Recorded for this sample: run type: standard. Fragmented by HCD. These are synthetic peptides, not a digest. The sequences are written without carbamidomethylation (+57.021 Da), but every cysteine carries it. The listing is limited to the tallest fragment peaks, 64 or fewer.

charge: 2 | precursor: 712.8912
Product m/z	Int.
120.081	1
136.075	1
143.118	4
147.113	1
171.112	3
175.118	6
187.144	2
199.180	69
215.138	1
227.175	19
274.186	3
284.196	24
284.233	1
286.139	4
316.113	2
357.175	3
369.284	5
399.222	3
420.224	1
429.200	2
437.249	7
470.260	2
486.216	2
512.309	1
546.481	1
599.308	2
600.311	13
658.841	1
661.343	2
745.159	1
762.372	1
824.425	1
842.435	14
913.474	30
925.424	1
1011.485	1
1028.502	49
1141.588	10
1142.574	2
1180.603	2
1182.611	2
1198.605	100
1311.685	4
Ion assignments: 175.118 y1, 274.186 y2, 437.249 y3, 600.311 y4, 842.435 y6, 913.474 y7, 1028.502 y8, 1141.588 y9, 1198.605 y10, 1311.685 y11, 227.175 b2, 284.196 b3, 512.309 b5, 420.224 y3-17, 824.425 y6-18, 1180.603 y10-18, 199.180 a2, 143.118 int(IG-28), 171.112 int(IG), 286.139 int(GLD), 316.113 int(DAE), 357.175 int(GLDA), 399.222 int(IGLD), 429.200 int(LDAE), 136.075 imm. Y
Putative peptide: LIGLDAELYYVR (99%)
Elemental formula: C67H105N15O19
Monoisotopic mass: 1423.7711 Da
Precursor mass error: -2.3 ppm
Matched intensity: 92%
Cleavages seen: 10 of 11
Measured neutral mass: 1423.768 Da